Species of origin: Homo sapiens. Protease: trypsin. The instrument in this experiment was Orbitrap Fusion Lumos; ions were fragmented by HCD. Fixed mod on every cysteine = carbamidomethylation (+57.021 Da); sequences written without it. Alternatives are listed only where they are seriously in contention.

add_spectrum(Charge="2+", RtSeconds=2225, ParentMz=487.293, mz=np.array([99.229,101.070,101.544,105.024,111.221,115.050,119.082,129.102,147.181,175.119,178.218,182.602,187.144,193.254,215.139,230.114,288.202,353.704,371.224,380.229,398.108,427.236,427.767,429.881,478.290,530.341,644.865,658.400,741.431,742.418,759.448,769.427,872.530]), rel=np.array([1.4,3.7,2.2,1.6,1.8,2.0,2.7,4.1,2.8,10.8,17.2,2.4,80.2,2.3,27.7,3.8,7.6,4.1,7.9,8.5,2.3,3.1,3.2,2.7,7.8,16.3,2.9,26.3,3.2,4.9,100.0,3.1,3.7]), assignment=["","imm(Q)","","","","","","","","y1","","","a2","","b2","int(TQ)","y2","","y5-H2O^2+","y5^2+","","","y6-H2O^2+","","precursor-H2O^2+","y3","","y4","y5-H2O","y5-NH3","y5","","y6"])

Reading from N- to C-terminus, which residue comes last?
It is arginine (R).

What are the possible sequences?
{"TLTQK(+114.04)LR": "high, 99%"}

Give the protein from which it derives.
MKI67 FHA domain-interacting nucleolar phosphoprotein (NIFK, Q9BYG3), residues 154 to 160.